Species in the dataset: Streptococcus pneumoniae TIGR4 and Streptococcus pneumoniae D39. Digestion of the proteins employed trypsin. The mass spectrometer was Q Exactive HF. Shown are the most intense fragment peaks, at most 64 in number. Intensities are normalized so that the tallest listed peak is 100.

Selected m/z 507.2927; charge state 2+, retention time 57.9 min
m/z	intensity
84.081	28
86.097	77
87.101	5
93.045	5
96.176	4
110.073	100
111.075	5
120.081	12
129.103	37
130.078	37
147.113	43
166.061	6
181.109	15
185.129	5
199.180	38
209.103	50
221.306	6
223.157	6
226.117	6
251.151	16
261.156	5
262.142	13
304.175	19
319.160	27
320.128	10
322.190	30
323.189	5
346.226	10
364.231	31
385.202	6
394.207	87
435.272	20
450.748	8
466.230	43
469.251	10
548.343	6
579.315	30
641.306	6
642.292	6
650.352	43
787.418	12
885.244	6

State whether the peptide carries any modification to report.
Nope.

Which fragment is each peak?
147.113 -> y1; 262.142 -> y2; 319.160 -> y3; 466.230 -> y4; 579.315 -> y5; 650.352 -> y6; 787.418 -> y7; 394.207 -> y7++; 450.748 -> y8++; 364.231 -> b3; 435.272 -> b4; 129.103 -> y1-H2O; 385.202 -> y7-H2O++; 346.226 -> b3-H2O; 199.180 -> a2; 181.109 -> int. HA-CO; 185.129 -> int. AI; 209.103 -> int. HA; 223.157 -> int. LH-CO; 251.151 -> int. LH; 322.190 -> int. LHA; 84.081 -> K-NH3 immonium; 86.097 -> L/I immonium; 110.073 -> H immonium; 120.081 -> F immonium; 87.101 -> L/I immonium iso1; 111.075 -> H immonium iso1

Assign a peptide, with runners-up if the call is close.
LLHAIFGDK [near certain, 99%]